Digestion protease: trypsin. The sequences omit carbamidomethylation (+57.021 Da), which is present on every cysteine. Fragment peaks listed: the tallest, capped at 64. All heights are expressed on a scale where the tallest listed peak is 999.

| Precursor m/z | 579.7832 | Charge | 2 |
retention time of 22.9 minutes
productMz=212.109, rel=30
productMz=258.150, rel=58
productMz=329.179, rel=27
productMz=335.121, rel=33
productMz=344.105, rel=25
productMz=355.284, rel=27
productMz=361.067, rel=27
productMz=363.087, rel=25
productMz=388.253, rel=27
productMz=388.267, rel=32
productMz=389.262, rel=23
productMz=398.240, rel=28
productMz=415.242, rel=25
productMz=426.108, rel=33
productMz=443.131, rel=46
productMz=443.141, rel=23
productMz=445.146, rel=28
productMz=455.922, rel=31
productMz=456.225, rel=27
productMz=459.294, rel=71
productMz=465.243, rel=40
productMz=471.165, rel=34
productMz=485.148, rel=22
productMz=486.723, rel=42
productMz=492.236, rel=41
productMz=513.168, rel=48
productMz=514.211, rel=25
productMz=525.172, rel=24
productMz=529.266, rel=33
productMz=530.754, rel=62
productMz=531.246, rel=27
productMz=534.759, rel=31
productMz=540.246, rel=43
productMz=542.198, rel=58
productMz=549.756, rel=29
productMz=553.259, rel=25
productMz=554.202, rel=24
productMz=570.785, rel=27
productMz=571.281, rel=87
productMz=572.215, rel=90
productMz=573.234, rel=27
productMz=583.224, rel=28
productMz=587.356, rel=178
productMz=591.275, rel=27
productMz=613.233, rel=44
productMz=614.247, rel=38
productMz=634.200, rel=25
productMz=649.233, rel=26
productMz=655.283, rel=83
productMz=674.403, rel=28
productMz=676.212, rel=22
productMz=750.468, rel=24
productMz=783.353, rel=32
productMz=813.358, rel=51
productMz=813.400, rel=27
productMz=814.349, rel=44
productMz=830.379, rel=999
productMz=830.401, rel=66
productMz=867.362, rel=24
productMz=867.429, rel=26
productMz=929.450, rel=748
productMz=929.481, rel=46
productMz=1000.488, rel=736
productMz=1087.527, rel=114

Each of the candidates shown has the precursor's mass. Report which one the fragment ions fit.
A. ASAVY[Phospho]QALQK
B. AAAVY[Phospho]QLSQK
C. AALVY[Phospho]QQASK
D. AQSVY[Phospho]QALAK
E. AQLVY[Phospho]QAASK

A. Matched b and y ions: 9 for A, 1 for B, 1 for C, 1 for D and 3 for E.

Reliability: very high
Marked peaks:
258.150,y2-NH3
329.179,b4
388.253,y3
443.131,int Y[Phospho]QA
459.294,y4
471.165,int VY[Phospho]Q
492.236,y8-NH3++
542.198,int AVY[Phospho]Q
554.202,b5-H2O
570.785,precursor-H2O++
572.215,b5
587.356,y5
813.358,y6-NH3
830.379,y6
867.362,b8-NH3
929.450,y7
1000.488,y8
1087.527,y9